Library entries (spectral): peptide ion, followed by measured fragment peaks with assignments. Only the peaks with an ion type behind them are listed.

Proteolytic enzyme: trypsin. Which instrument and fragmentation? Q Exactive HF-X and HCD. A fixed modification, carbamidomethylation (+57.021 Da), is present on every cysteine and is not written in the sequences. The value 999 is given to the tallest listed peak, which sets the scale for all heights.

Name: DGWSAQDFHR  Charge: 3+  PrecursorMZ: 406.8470
88.040	170 [a(1)]
101.071	171 [Q immonium]
110.072	160 [H immonium]
120.081	999 [F immonium]
145.060	104 [a(2)]
159.091	726 [W immonium]
175.119	477 [y(1)]
312.177	104 [y(2)]
342.662	107 [y(5)-H2O++]
430.703	162 [y(7)++]
459.244	156 [y(3)]
574.273	190 [y(4)]
702.328	119 [y(5)]
Est. probability: 99%

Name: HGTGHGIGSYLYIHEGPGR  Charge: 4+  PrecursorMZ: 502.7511
175.119	372 [y(1)]
195.088	181 [b(2)]
245.611	920 [b(5)++]
249.159	693 [YL-CO internal]
274.122	999 [b(6)++]
277.155	221 [YL internal]
326.661	407 [y(6)++]
353.155	269 [b(4)]
386.214	811 [y(4)]
393.685	249 [b(9)-H2O++]
402.690	195 [b(9)++]
475.215	302 [b(10)-H2O++]
484.224	388 [b(10)++]
515.257	760 [y(5)]
540.764	350 [b(11)++]
547.235	220 [b(6)]
652.314	967 [y(6)]
674.834	226 [y(12)++]
765.395	413 [y(7)]
928.466	320 [y(8)]
Est. probability: 99%

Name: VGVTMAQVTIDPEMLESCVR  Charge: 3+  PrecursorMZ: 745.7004
173.129	146 [VT-CO internal]
175.119	427 [y(1)]
187.144	238 [TI-CO internal]
199.108	228 [PE-CO internal]
201.123	191 [VT internal]
213.088	173 [DP internal]
215.139	160 [TI internal]
227.103	440 [PE internal]
228.134	134 [QV internal]
229.118	212 [ID internal]
330.168	172 [TID internal]
342.132	205 [DPE internal]
521.250	649 [y(4)]
559.291	149 [b(6)]
560.761	279 [y(9)++]
650.291	999 [y(5)]
687.346	310 [b(7)]
763.372	761 [y(6)]
786.418	191 [b(8)]
894.417	666 [y(7)]
1023.448	320 [y(8)]
1115.575	219 [b(11)]
1120.508	726 [y(9)]
1235.538	243 [y(10)]
Est. probability: 99%

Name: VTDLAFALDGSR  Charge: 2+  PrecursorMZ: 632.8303
120.081	999 [F immonium]
173.128	396 [a(2)]
175.118	342 [y(1)]
183.112	247 [b(2)-H2O]
201.123	464 [b(2)]
229.118	134 [DL internal]
298.140	308 [b(3)-H2O]
316.150	449 [b(3)]
319.172	457 [y(3)]
330.166	183 [TDL internal]
547.281	195 [y(5)]
618.323	353 [y(6)]
765.390	713 [y(7)]
836.425	501 [y(8)]
1064.532	414 [y(10)]
Est. probability: 99%